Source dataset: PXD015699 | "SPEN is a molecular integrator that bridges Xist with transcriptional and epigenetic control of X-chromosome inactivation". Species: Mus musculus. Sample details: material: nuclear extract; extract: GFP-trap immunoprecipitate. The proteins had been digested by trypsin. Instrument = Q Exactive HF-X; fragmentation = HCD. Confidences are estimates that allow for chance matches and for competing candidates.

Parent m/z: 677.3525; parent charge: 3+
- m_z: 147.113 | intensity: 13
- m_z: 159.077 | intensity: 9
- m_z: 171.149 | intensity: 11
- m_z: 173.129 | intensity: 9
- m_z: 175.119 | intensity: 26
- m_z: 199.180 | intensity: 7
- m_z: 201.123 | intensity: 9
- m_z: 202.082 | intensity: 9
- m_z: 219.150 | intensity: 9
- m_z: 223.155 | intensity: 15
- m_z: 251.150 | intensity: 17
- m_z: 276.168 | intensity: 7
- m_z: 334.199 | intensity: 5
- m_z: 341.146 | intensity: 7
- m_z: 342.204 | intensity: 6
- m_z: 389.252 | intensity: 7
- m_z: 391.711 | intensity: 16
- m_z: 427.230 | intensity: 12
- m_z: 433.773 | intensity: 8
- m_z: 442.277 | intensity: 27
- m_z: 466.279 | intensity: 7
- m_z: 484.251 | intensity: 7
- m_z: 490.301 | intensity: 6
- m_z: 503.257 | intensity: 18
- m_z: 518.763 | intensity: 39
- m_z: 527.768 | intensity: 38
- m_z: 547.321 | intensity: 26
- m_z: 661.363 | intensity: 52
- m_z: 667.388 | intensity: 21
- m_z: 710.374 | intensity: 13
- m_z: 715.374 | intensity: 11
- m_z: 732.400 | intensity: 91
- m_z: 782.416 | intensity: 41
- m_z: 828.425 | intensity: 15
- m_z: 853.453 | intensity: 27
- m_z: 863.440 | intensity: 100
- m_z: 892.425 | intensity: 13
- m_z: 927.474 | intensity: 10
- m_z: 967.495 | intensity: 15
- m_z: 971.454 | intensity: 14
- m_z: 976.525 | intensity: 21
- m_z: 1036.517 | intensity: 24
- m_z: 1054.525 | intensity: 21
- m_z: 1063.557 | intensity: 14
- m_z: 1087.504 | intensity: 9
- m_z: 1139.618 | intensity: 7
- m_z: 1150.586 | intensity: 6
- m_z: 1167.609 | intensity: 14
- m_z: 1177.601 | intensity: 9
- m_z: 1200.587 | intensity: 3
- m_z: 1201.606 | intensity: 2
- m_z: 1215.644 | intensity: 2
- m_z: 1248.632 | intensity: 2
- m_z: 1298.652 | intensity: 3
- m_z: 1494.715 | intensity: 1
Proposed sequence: VRVSPQDANSLMANGTLTR, probability 99%
Calculated monoisotopic mass: 2029.0375 Da
Explained intensity: 79%
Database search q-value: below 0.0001
Residues the ladder does not order: V1-S4, P5-Q6
Peaks accounted for: int. GT = 159.077, int. SL-CO = 173.129, y1 = 175.119, int. SL = 201.123, int. NS = 202.082, y2 = 276.168, b6++ = 334.199, int. PQD = 341.146, y3 = 389.252, b7++ = 391.711, b8++ = 427.230, b4 = 442.277, b9++ = 484.251, y4 = 490.301, b10-H2O++ = 518.763, b10++ = 527.768, y5 = 547.321, y6 = 661.363, b6 = 667.388, y7-NH3 = 715.374, y7 = 732.400, b7 = 782.416, b8 = 853.453, y8 = 863.440, b9 = 967.495, y9 = 976.525, b10-H2O = 1036.517, b10 = 1054.525, y10 = 1063.557, a11 = 1139.618, b11-NH3 = 1150.586, b11 = 1167.609, y11 = 1177.601, y12 = 1248.632, b12 = 1298.652